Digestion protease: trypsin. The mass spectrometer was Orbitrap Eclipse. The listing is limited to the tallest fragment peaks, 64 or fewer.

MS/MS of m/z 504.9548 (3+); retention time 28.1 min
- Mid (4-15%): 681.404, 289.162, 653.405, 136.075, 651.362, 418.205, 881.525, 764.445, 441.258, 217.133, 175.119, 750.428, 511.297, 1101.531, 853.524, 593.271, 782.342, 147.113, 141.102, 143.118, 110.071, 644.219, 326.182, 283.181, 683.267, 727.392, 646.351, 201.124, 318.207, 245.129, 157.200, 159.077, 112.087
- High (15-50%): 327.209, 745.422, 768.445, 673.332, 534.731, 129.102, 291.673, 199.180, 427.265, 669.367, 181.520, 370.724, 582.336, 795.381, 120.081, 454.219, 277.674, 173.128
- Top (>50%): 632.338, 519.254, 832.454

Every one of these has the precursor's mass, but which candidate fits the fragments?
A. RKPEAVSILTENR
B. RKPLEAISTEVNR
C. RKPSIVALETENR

Candidate A, RKPEAVSILTENR. Matches (b and y ions) = 14 for A, 2 for B and 4 for C.

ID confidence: 0.99
Annotation:
| m/z | ion |
|---|---|
| 632.338 | y5 |
| 519.254 | y4 |
| 832.454 | y7 |
| 745.422 | y6 |
| 768.445 | b7 |
| 291.673 | b5++ |
| 582.336 | b5 |
| 173.128 | internal SI-CO |
| 681.404 | b6 |
| 289.162 | y2 |
| 418.205 | y3 |
| 881.525 | b8 |
| 441.258 | b8++ |
| 175.119 | y1 |
| 750.428 | b7-H2O |
| 511.297 | b4 |
| 853.524 | a8 |
| 201.124 | internal SI |
| 112.087 | Imm-R-NH3 |